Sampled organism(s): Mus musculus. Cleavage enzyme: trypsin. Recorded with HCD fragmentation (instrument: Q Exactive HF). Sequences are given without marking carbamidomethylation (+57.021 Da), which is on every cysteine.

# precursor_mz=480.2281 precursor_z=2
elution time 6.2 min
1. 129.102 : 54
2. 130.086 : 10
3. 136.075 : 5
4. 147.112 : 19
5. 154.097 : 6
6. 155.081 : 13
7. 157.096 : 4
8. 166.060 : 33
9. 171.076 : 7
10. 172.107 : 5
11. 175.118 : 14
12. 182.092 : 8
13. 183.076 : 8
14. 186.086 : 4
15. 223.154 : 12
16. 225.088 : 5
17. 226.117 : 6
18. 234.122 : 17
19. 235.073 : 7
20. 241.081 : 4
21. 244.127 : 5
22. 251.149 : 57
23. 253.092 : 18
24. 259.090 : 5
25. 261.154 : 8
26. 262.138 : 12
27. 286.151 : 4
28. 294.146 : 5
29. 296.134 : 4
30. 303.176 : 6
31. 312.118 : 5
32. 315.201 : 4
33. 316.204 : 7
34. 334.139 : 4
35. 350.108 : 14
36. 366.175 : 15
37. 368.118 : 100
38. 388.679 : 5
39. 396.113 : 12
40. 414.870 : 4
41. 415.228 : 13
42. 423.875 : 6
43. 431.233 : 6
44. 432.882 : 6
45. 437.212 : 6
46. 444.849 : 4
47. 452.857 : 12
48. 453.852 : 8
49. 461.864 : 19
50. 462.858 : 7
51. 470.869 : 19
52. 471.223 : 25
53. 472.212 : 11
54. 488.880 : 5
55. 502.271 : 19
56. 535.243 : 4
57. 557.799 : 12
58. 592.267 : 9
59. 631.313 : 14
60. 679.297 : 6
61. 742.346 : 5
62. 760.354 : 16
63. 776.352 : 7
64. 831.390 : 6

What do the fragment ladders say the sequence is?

In neutral form, the 2+ precursor at m/z 480.2281 has a mass of 958.442 Da.

The y ladder begins at 19.018 (water plus a proton) and is read from the C-terminus:
y1 175.118: +156.100 = R
y2 303.176: +128.058 = Q
y3 431.233: +128.057 = Q
y4 502.271: +71.038 = A
y5 631.313: +129.042 = E
y6 760.354: +129.041 = E
y7 831.390: +71.036 = A
MH+ - last y ion: 128.06 = Q

The matching peptide is QAEEAQQR; 958.447 Da is its calculated mass.

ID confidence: confident, 99%
Annotated peaks: 175.118 y1; 303.176 y2; 431.233 y3; 502.271 y4; 631.313 y5; 760.354 y6; 831.390 y7; 286.151 y2-NH3; 742.346 y6-H2O; 182.092 b2-H2O; 183.076 b2-NH3; 312.118 b3-NH3; 172.107 a2; 471.223 parent-H2O^2
Apparently also in the isolation window: QGPSGSSGER (2+, m/z 481.22): 186.086 b2; 535.243 y5; 592.267 y6; 679.297 y7; 776.352 y8